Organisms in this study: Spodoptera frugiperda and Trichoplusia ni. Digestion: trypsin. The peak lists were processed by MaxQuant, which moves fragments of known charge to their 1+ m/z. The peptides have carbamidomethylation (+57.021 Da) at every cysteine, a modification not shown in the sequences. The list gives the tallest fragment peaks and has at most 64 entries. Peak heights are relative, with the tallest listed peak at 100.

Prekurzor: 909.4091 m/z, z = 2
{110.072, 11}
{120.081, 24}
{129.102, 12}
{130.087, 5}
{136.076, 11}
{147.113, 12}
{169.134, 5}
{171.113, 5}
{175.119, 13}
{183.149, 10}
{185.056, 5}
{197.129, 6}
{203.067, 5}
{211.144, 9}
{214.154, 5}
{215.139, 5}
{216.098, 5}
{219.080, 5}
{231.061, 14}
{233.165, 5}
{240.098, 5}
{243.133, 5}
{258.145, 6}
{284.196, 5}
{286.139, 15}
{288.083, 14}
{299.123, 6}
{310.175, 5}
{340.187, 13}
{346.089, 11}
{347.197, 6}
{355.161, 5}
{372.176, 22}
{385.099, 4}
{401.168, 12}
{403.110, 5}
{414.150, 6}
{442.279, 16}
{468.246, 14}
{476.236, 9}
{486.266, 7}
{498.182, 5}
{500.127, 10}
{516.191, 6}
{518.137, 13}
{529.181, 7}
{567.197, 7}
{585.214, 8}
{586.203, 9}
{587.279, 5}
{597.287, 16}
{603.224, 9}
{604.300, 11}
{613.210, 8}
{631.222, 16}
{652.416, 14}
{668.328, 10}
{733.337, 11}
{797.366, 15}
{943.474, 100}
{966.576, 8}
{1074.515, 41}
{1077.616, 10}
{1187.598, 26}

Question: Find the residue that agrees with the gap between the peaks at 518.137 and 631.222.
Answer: The peaks are 113.085 apart, matching leucine or isoleucine (L/I) with residue mass 113.084.

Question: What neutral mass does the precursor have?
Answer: The expression (m/z − 1.00728) × 2 evaluates to 1816.804 Da.

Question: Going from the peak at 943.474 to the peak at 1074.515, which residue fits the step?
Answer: The residue mass of methionine (M) is 131.040, which matches the gap of 131.041.

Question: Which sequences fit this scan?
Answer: DDDDGLLMPLEQEAEK
Match confidence: 98%
Other candidates: none

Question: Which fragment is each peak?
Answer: {"y1-H2O": 129.102, "y1-NH3": 130.087, "y1": 147.113, "internal GL": 171.113, "internal PL-CO": 183.149, "a2": 203.067, "internal PL": 211.144, "internal LE-CO": 215.139, "b2": 231.061, "internal LE": 243.133, "y2-H2O": 258.145, "internal GLL": 284.196, "internal DGL": 286.139, "internal DDG": 288.083, "internal PLE": 340.187, "b3": 346.089, "internal DDGL": 401.168, "internal DDDG": 403.110, "internal PLEQ": 468.246, "y4": 476.236, "b5-H2O": 500.127, "b5": 518.137, "internal PLEQE": 597.287, "a6": 603.224, "y5": 604.300, "b6-H2O": 613.210, "b6": 631.222, "internal PLEQEA": 668.328, "y6": 733.337, "y8": 943.474, "y9": 1074.515, "y10": 1187.598}